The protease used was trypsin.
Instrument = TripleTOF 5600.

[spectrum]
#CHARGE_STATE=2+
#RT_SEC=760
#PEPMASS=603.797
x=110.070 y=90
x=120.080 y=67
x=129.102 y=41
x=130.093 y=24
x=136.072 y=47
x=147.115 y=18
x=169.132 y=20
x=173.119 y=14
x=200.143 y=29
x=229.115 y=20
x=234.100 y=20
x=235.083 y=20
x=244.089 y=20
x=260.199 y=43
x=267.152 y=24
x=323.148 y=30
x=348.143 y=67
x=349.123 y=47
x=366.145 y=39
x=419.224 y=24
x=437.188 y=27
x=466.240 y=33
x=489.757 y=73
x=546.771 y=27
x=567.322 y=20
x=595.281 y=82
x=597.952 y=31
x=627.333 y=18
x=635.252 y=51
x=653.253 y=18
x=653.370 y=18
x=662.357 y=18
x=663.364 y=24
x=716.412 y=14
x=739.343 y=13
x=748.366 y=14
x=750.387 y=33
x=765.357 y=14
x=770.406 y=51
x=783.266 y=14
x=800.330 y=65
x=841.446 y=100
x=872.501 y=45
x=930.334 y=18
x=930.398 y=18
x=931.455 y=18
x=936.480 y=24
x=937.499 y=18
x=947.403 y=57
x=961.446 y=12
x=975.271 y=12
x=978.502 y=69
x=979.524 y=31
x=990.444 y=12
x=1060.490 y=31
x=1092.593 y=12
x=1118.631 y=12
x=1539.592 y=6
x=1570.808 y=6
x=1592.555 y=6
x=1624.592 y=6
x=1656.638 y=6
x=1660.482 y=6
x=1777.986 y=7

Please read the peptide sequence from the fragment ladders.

The precursor ion (m/z 603.797, charge 2+) has a neutral mass of 1205.579 Da.

y ions read from the C-terminal end; the starting point is water plus a proton (19.018):
y1 147.115: +128.097 = K
y2 260.199: +113.084 = L/I
y 770.406: +510.207 = a stretch that the mass alone does not identify
y 841.446: +71.040 = A
y 978.502: +137.056 = H
The whole peptide (MH+) lies 228.08 above the last y ion, matching a gap, perhaps M + P, or N + N

b ions read from the N-terminal end; the starting point is a proton (1.007):
b 366.145: +365.138 = a stretch that the mass alone does not identify
b 437.188: +71.043 = A
b 653.253: +216.065 = a gap, perhaps D + T, or E + S
b 800.330: +147.077 = F
b 947.403: +147.073 = F
b 1060.490: +113.087 = L/I
From the last b ion to the whole peptide (MH+ - H2O): 128.09 = K

Reading, N- to C-terminus: (228.08 Da)HA(216.065 Da)FFLK (unresolved stretches are given as masses). L is written for L/I.

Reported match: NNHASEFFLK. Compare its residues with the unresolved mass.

228.08 Da is NN, whose residues add up to 228.086.
216.065 Da is SE, whose residues add up to 216.075.
Calculated mass 1205.583 Da; observed 1205.579 Da.

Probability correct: 99%
Fragment annotation: 841.446: y7 | 110.070: imm. H | 595.281: p-NH3^2 | 489.757: y8^2 | 978.502: y8 | 120.080: imm. F | 348.143: b3-H2O | 800.330: b7 | 947.403: b8 | 635.252: b6-H2O | 770.406: y6 | 349.123: b3-NH3 | 260.199: y2 | 129.102: y1-H2O | 366.145: b3 | 1060.490: b9 | 323.148: int(NHA) | 437.188: b4 | 546.771: y9^2 | 147.115: y1 | 653.253: b6